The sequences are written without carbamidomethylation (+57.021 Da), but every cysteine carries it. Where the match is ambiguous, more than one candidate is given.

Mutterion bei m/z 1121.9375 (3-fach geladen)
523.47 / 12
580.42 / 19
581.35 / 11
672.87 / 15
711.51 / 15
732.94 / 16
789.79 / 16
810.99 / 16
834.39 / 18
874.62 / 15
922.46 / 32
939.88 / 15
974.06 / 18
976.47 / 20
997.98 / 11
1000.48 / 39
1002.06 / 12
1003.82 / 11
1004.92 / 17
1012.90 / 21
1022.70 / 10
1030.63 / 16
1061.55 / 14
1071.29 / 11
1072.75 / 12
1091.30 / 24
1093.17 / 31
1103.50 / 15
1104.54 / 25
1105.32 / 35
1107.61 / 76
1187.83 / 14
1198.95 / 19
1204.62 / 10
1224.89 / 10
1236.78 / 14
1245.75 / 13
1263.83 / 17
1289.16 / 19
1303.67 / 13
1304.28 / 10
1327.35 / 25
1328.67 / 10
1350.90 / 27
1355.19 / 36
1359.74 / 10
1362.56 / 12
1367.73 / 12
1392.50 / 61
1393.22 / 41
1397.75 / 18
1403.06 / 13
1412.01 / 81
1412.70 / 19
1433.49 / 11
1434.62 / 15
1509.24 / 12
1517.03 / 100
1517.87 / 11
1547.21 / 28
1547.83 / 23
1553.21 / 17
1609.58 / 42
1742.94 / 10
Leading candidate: AQ[Deamidated]APLVPGTPDPVKGADEVVAFAEEYGLPIAIK
Confidence: 30%
Next best: AQAPLVPGTPDPVKGADEVVAFAEEYGLPIAIK isolated at M+1, 25%; another sequence or form, 45%
The 1 Da shift has two readings: isotope or deamidation.
Peak identities for the leading candidate:
b30^2+: 1517.03
b28^2+: 1412.01
b23-18^2+: 1107.61
y27^2+: 1392.50
b32^2+: 1609.58
b19^2+: 922.46
y30^2+: 1547.21
y12: 1350.90
b26^2+: 1327.35
b31^2+: 1553.21
y8: 874.62
y7: 711.51
b25-18^2+: 1236.78
b25^2+: 1245.75
y9: 1003.82

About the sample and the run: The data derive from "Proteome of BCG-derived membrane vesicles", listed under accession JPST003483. The sample is from Mycobacterium tuberculosis variant bovis BCG. For digestion, trypsin was used. Acquisition instrument: LTQ Orbitrap Velos Pro. Low-resolution MS/MS; allow 0.5 m/z on fragment masses.